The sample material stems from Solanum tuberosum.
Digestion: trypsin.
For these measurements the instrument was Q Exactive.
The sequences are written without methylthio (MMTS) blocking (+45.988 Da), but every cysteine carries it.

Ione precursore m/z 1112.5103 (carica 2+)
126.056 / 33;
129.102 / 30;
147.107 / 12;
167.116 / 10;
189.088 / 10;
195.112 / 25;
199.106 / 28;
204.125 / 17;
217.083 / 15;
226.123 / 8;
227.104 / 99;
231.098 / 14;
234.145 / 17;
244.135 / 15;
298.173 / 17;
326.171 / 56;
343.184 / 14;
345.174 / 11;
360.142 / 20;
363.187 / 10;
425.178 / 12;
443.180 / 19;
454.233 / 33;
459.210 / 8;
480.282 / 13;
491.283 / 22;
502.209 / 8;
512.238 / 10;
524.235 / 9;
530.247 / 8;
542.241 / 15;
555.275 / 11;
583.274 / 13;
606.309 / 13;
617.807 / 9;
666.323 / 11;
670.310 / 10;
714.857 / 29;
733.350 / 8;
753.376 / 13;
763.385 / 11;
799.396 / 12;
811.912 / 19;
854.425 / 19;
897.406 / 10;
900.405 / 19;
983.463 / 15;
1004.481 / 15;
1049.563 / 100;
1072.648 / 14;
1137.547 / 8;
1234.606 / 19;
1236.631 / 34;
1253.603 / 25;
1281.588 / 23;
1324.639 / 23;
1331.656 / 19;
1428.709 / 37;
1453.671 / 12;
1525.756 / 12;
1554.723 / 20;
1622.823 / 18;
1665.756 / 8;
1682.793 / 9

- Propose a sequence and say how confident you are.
  SEPEVQTEAGNVETFDKESK
Confidence: 0.90

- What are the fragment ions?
  - 234.145: y_2 +SK
- 363.187: y_3 +E
- 491.283: y_4 +K
- 606.309: y_5 +D
- 753.376: y_6 +F
- 854.425: y_7 +T
- 983.463: y_8 +E
- 1253.603: y_11 +GNV
- 1324.639: y_12 +A
- 1453.671: y_13 +E
- 1554.723: y_14 +T
- 1682.793: y_15 +Q
- 1004.481: y_18(2+) +PEV
- 217.083: b_2 +SE
- 443.180: b_4 +PE
- 542.241: b_5 +V
- 670.310: b_6 +Q
- 900.405: b_8 +TE
- 129.102: y_1-H2O
- 345.174: y_3-H2O
- 1665.756: y_15-NH3
- 524.235: b_5-H2O
- 189.088: a_2
- 326.171: internal-PEV
- 454.233: internal-PEVQ
- 555.275: internal-PEVQT
Probable second peptide in the scan: TEEVAAPPPPPPAAVEHEAEGK/2 at m/z 1112.05, with b_2 231.098, b_3 360.142, b_4 459.210, b_5 530.247, y_11 1137.547, y_12 1234.606, y_13 1331.656, y_14 1428.709, y_15 1525.756, y_16 1622.823